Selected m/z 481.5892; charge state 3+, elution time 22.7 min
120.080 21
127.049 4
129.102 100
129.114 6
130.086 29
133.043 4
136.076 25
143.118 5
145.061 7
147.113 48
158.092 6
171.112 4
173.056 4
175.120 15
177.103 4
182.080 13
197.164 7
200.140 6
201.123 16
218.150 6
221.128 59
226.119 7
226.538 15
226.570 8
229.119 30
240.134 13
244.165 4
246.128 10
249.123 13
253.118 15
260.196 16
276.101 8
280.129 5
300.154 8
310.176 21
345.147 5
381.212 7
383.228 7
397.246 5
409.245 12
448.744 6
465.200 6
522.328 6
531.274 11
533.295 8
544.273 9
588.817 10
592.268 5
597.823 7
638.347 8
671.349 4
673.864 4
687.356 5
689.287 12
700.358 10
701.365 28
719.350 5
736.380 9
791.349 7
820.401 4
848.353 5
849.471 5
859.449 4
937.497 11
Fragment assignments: 147.113 = y1 | 310.176 = y2 | 409.245 = y3 | 522.328 = y4 | 383.228 = y6 2+ | 937.497 = y8 | 533.295 = y9 2+ | 597.823 = y10 2+ | 671.349 = y11 2+ | 249.123 = b2 | 129.102 = y1-H2O | 130.086 = y1-NH3 | 588.817 = y10-H2O 2+ | 221.128 = a2 | 120.080 = imm. F | 136.076 = imm. Y
Potential peptides:
#1 TFEKGDDKIVYK: 99%
PTMs: none
Molecular formula: C66H103N15O21
Neutral mass: 1441.746 Da
Order not shown by the fragments: G5-D6, D7-K8

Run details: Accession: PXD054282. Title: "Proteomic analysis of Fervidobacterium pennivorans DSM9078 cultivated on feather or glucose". Sample species: Fervidobacterium pennivorans DSM 9078. Sample conditions: strain: DSM 9078; genome: CP003260. The protease used was trypsin. Spectra were acquired on Orbitrap Exploris 480.